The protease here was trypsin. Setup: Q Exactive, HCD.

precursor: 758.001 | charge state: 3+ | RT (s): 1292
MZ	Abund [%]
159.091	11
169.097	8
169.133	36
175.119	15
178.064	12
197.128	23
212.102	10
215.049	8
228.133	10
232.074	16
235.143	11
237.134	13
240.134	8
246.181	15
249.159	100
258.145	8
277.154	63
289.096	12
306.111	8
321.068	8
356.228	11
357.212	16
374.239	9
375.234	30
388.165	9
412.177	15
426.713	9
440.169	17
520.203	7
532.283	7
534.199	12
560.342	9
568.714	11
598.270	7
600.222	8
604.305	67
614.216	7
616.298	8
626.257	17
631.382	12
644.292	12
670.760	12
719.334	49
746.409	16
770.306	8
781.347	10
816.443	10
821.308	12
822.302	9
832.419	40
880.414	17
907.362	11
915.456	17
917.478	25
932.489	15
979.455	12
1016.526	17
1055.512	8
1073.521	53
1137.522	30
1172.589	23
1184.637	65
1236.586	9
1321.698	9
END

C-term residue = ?
K = lysine.

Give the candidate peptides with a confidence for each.
AC(cam)AHWSGHC(cam)C(cam)LWDASVQVK - almost certain, 99%

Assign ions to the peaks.
159.091 -> W immonium; 232.074 -> b2; 246.181 -> y2; 356.228 -> y3-18; 357.212 -> y3-17; 374.239 -> y3; 412.177 -> a4; 440.169 -> b4; 534.199 -> b9(2+); 560.342 -> y5; 614.216 -> b10(2+); 626.257 -> b5; 631.382 -> y6; 670.760 -> b11(2+); 746.409 -> y7; 770.306 -> b7; 821.308 -> b13(2+); 907.362 -> b8; 915.456 -> y8-17; 932.489 -> y8

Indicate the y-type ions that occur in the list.
y2, y3, y5, y6, y7 and y8.

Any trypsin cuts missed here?
It has none.

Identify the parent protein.
Uromodulin (UMOD, P07911), residues 247 to 265.

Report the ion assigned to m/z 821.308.
m/z 821.308: b13(2+), the first 13 residues (ACAHWSGHCCLWD), charge 2+.